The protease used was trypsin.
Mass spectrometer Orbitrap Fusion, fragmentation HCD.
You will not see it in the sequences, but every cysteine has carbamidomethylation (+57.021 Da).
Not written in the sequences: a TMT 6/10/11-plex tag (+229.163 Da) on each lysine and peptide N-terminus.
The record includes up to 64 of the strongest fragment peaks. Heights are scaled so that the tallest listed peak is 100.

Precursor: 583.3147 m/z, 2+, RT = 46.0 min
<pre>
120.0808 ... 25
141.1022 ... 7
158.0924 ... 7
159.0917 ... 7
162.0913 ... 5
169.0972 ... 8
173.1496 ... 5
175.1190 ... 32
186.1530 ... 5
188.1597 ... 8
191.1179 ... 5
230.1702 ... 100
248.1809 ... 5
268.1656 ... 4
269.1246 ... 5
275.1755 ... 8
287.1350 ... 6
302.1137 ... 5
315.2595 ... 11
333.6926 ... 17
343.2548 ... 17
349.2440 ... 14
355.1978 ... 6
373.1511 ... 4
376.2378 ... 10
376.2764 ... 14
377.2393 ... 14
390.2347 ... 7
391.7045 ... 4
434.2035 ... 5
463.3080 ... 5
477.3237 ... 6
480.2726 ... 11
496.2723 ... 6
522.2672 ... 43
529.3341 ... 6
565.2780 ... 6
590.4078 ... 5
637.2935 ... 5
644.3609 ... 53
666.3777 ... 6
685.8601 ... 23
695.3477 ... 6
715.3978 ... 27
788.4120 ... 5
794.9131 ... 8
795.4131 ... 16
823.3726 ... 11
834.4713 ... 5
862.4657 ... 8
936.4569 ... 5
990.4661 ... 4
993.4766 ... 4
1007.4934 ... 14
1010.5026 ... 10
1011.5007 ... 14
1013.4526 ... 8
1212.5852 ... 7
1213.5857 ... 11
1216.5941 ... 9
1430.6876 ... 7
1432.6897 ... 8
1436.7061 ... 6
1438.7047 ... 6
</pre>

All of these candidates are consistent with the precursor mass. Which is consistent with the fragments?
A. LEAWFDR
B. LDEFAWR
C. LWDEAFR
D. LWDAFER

D. A count of matched b and y ions gives 3 for A, 3 for B, 7 for C and 9 for D.

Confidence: 0.99
Fragment annotation: y1 = 175.12; y4 = 522.27; y5 = 637.29; y6 = 823.37; b1 = 343.25; b2 = 529.33; b3 = 644.36; b4 = 715.40; b5 = 862.47; y1-NH3 = 158.09; y2-NH3 = 287.14; y3-NH3 = 434.20; a1 = 315.26; a5 = 834.47; int(WDA) = 373.15; imm(F) = 120.08; imm(W) = 159.09; intact tag = 230.17